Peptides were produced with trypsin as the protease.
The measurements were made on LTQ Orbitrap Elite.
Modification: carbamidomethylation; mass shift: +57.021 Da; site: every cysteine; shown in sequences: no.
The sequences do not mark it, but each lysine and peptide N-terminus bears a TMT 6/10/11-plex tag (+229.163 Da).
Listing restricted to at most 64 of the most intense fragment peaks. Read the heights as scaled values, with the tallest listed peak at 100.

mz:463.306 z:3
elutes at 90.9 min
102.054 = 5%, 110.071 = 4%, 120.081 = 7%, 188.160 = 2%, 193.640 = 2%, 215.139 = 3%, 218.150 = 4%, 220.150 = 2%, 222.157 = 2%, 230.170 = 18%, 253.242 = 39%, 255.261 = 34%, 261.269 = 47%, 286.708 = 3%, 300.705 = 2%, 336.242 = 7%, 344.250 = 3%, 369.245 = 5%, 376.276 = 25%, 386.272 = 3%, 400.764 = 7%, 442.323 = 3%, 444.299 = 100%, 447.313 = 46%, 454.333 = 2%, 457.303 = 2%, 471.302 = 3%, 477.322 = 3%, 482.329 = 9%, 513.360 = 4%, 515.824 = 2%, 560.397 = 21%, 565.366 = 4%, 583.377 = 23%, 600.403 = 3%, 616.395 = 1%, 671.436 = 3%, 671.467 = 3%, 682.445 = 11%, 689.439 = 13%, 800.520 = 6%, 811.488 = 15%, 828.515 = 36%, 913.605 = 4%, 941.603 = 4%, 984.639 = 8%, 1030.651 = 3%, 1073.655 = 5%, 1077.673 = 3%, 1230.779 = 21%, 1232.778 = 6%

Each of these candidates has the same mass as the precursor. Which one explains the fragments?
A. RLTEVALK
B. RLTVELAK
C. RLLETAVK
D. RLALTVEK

Final answer: B, RLTVELAK.

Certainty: confident
Fragment assignments:
376.276  y1
447.313  y2
560.397  y3
689.439  y4
386.272  b1
193.640  b1^2
600.403  b3
300.705  b3^2
828.515  b5
941.603  b6
471.302  b6^2
984.639  y7-H2O
482.329  b2-NH3
583.377  b3-NH3
682.445  b4-NH3
811.488  b5-NH3
800.520  a5
913.605  a6
457.303  precursor-H2O^3
102.054  imm(E)
230.170  intact tag